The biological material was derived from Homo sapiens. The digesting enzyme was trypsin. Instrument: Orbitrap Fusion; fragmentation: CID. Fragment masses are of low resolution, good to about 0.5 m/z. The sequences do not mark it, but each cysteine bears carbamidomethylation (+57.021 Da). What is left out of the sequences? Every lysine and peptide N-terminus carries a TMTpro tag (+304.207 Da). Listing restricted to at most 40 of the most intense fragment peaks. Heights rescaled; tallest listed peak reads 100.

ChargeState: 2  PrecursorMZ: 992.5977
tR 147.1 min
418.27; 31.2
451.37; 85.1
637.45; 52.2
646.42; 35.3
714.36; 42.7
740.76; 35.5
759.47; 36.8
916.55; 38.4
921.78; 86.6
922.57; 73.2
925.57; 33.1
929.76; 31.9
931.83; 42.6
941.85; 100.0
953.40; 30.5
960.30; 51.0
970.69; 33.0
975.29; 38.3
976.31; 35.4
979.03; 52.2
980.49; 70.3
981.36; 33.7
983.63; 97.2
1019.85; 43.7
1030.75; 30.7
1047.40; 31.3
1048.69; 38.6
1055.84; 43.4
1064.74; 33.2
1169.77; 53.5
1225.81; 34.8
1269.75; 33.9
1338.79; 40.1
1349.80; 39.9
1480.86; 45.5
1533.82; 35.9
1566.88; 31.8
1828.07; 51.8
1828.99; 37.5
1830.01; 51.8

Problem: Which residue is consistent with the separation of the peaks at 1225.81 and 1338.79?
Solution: Here the gap is 112.98, a match for leucine or isoleucine (L/I) with its residue mass of 113.08.

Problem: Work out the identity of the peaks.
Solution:
451.37: y1 +K
1225.81: y8
1338.79: y9 +L
1566.88: y11 +LD
418.27: b1 +I
646.42: b3 +LD
759.47: b4 +L
1349.80: b9
1533.82: b11 +LA
983.63: p-H2O 2+

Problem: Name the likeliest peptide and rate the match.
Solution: ILDLSNFEILAK
Match probability: 99%